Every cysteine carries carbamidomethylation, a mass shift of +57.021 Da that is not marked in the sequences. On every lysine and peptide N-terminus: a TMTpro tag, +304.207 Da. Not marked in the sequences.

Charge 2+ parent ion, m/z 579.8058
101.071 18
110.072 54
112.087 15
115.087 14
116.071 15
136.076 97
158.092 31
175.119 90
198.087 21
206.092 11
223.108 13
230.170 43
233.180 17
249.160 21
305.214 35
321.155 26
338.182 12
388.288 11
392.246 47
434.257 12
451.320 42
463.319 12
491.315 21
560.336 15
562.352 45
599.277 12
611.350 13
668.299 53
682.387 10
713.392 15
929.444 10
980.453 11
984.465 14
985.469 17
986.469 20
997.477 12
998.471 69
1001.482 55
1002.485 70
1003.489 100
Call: SVS[Dehydrated]SSSYR
Posterior probability: 0.85
Alternatives: none of these (prob. 0.15)
Modified residues: dehydration on S3
Elemental formula: C43[13C]7H80N12[15N]2O17
Monoisotopic mass: 1157.6001 Da
Source protein: Vimentin (VIM, P08670)
Organism: Homo sapiens
Assignments: 136.08 is immonium Y, 175.12 is y1, 668.30 is y6, 392.25 is b1, 305.21 is intact tag, 158.09 is y1-17, 321.16 is y2-17, 491.32 is b2, 112.09 is immonium R-17, 560.34 is b3, 463.32 is a2, 599.28 is y5, 338.18 is y2

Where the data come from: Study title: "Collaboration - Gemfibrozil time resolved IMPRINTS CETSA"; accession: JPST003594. The biological material was derived from Homo sapiens. Experimental condition: strain: PC3; fraction: 7. The sample was digested using trypsin. The instrument was Q Exactive, and the fragmentation method was HCD.